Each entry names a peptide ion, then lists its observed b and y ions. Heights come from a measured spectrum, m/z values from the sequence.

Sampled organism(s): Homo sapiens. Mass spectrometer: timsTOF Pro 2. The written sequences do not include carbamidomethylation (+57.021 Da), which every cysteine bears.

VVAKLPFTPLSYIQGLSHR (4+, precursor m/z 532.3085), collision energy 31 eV
511.3603 799 b5
569.3154 658 y5
608.4130 588 b6
635.8488 999 y11 2+
686.3726 447 y12 2+
697.3740 411 y6
715.4263 529 b13 2+
755.4814 341 b7
810.4581 646 y7
973.5214 787 y8
976.5538 435 b18 2+
1060.5535 776 y9
1173.6375 658 y10
1518.8064 670 y13

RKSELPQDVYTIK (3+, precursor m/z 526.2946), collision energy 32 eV
477.7538 975 b8 2+
482.2609 688 y8 2+
501.2780 614 b4
524.3079 229 y4
527.2880 164 b9 2+
614.3621 696 b5
623.3763 598 y5
738.4033 393 y6
839.4734 426 b7
866.4618 540 y7
954.5003 852 b8
963.5146 999 y8

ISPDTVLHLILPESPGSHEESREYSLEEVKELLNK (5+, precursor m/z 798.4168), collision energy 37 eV
261.1557 796 y2
374.2398 500 y3
413.2031 731 b4
488.7767 851 b9 2+
545.3188 999 b10 2+
613.3192 83 b6
797.4222 990 y13 2+
835.4616 805 b16 2+
843.5298 574 y7
863.4622 416 b8
972.5724 555 y8
976.5462 444 b9
1089.6302 537 b10
1116.5608 842 y18 2+
1202.7144 176 b11
1237.1139 629 y21 2+
1393.6776 213 y24 2+
1506.7616 546 y26 2+

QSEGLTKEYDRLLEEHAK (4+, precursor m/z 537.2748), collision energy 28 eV
218.1499 293 y2
345.1405 330 b3
355.2088 282 y3
484.2514 324 y4
498.2853 575 y8 2+
555.7988 805 y9 2+
613.2940 199 y5
637.3304 999 y10 2+
701.8517 853 y11 2+
726.3781 617 y6
765.8992 586 y12 2+
816.4230 471 y13 2+
839.4622 178 y7
901.4758 476 y15 2+

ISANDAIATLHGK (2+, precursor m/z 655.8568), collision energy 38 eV
272.1605 999 b3
454.2773 609 y4
626.3621 781 y6
739.4461 425 y7
810.4832 712 y8
925.5101 448 y9
1039.5531 253 y10
1110.5902 827 y11
1197.6222 609 y12

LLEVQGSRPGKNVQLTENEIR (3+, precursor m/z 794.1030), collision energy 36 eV
288.2030 234 y2
356.2180 447 b3
437.7351 486 y7 2+
455.2864 407 b4
531.2885 430 y4
583.3380 396 b11 2+
583.3450 441 b5
660.3311 491 y5
689.8937 491 b13 2+
749.4046 357 y13 2+
753.9230 491 b14 2+
761.3788 307 y6
810.4650 201 b15 2+
870.9712 848 y15 2+
874.4629 580 y7
883.4996 424 b8
899.4819 636 y16 2+
925.5101 625 b17 2+
963.5112 999 y17 2+
1002.5214 312 y8
1013.0454 530 y18 2+
1047.0529 335 b19 2+
1077.5668 776 y19 2+
1165.6688 307 b11

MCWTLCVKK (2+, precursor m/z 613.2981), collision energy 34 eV
275.2078 546 y2
292.0784 530 b2
374.2762 730 y3
534.3068 392 y4
579.2054 300 b4
647.3909 377 y5
748.4386 561 y6
934.5179 999 y7
951.3885 515 b7
1094.5486 438 y8

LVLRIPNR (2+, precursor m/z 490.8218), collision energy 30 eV
386.2146 999 y3
482.3449 422 b4
499.2987 409 y4
595.4290 474 b5
768.4839 422 y6
806.5247 357 b7
867.5523 344 y7

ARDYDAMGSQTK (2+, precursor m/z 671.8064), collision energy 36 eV
248.1605 376 y2
343.1725 405 b3
376.2191 999 y3
520.2726 470 y5
621.2627 688 b5
651.3130 304 y6
692.2998 253 b6
722.3502 362 y7
823.3403 65 b7
880.3618 304 b8
967.3938 579 b9
1095.4524 333 b10
1196.5001 514 b11

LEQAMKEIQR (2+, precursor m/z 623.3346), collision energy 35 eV
243.1339 346 b2
303.1775 331 y2
371.1925 356 b3
416.2616 397 y3
442.2296 472 b4
545.3042 773 y4
573.2701 251 b5
673.3992 472 y5
701.3651 377 b6
804.4396 432 y6
830.4077 226 b7
875.4767 999 y7
1003.5353 186 y8
1071.5503 206 b9
1132.5779 266 y9

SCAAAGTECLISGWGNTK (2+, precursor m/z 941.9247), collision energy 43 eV
248.0699 255 b2
319.1071 350 b3
362.2034 197 y3
390.1442 497 b4
419.2249 413 y4
461.1813 239 b5
518.2028 369 b6
605.3042 264 y5
619.2504 289 b7
662.3256 621 y6
748.2930 136 b8
749.3577 999 y7
862.4418 375 y8
908.3237 278 b9
975.5258 139 y9
1021.4077 103 b10
1134.4918 344 b11
1135.5564 169 y10
1221.5238 172 b12
1264.5990 147 y11
1278.5453 158 b13
1365.6467 155 y12
1422.6682 183 y13
1464.6246 219 b14
1493.7053 189 y14
1564.7424 125 y15
1635.6890 94 b16
1635.7795 119 y16

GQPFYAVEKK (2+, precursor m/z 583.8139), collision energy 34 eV
275.2078 884 y2
404.2504 574 y3
503.3188 551 y4
574.3559 999 y5
737.4192 574 y6
884.4876 976 y7
981.5404 586 y8